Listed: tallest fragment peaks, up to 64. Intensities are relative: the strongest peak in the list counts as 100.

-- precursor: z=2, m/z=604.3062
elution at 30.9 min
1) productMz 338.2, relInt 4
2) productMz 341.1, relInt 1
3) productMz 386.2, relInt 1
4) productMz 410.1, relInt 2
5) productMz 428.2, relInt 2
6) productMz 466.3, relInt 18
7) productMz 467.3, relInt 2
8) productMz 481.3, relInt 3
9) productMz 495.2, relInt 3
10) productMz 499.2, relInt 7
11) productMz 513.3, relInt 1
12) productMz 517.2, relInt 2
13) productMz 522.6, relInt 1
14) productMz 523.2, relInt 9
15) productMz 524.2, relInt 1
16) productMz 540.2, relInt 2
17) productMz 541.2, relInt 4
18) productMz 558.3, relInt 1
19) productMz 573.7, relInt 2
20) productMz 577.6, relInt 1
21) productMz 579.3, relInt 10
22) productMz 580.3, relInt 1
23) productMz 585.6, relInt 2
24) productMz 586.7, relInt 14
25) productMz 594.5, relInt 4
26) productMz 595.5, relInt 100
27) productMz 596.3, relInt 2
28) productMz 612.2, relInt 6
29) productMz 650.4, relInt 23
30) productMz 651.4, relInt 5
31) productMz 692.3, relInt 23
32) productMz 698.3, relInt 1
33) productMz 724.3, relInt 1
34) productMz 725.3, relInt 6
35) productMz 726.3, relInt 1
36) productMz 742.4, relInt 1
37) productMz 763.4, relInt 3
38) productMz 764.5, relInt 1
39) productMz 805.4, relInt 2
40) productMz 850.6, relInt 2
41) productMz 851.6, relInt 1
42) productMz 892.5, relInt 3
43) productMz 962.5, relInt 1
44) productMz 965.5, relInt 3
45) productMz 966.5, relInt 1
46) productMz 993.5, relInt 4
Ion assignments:
338.2: y(2)
466.3: y(3)
579.3: y(4)
650.4: y(5)
763.4: y(6)
850.6: y(7)
965.5: y(8)
558.3: b(5)
742.4: b(7)
428.2: b(4)-NH3
540.2: b(5)-H2O
541.2: b(5)-NH3
725.3: b(7)-NH3
595.5: precursor-H2O^2+
467.3: y(3) M+1
580.3: y(4) M+1
651.4: y(5) M+1
726.3: b(7)-NH3 M+1
764.5: y(6) M+1
851.6: y(7) M+1
966.5: y(8) M+1
Best match: QNDSIAIQYR, 99%
Modifications: none; Formula: C51H82N16O18; Theoretical neutral mass: 1206.5993 Da; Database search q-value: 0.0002; Measured neutral mass: 1206.598 Da; Order taken from the database: Q1-N2, Y9-R10

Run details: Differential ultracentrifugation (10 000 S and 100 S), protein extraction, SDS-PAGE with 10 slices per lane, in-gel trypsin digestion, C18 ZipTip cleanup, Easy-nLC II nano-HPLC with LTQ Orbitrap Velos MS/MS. Sample conditions: run type: fraction series; organism: Methanosaeta and Candidatus Velamenicoccus archaeovorus (enrichment culture); material: cells; medium: methanogenic medium with limonene as carbon source; extract: 10 000 S pellet (10kS cells); fraction: gel slice 01. The digesting enzyme was trypsin. The instrument was LTQ Orbitrap Velos, and the fragmentation method was CID. Expect fragment mass errors of up to 0.5 m/z.